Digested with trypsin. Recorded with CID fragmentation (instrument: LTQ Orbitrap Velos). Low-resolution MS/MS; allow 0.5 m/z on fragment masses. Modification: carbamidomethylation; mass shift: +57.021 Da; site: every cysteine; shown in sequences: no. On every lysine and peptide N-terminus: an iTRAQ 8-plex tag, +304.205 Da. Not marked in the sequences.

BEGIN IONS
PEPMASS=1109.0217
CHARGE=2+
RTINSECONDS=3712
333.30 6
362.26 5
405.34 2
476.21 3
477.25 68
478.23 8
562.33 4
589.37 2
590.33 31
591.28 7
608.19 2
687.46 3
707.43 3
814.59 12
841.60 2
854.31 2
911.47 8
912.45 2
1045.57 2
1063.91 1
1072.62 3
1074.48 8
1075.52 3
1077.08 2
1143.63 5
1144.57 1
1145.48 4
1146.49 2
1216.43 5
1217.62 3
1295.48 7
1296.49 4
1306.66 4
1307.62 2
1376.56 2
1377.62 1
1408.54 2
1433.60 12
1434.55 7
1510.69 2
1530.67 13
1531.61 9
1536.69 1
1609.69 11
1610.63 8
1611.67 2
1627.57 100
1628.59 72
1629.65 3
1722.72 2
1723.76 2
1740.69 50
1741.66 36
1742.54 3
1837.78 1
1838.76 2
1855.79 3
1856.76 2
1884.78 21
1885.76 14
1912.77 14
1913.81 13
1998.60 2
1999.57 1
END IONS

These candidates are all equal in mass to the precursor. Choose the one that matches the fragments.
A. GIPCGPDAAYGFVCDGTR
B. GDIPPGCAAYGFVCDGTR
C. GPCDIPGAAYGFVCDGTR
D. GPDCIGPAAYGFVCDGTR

Chosen: B (GDIPPGCAAYGFVCDGTR).

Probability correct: 99%
Matched peaks: y3 333.30, y5 608.19, y6 707.43, y7 854.31, y8 911.47, y9 1074.48, y10 1145.48, y11 1216.43, y12 1376.56, y13 1433.60, y14 1530.67, y15 1627.57, y15^2+ 814.59, y16 1740.69, y17 1855.79, b1 362.26, b2 477.25, b3 590.33, b4 687.46, b8 1072.62, b9 1143.63, b10 1306.66, b12 1510.69, b15 1884.78, y16-18 1722.72, y17-18 1837.78, a3 562.33, b13 or y15-18 1609.69, b2 M+1 478.23, y8 M+1 912.45, y9 M+1 1075.52, b9 M+1 1144.57, y10 M+1 1146.49, y11 M+1 1217.62, b10 M+1 1307.62, y12 M+1 1377.62, y13 M+1 1434.55, y14 M+1 1531.61, y15 M+1 1628.59, y16 M+1 1741.66, y17 M+1 1856.76, b15 M+1 1885.76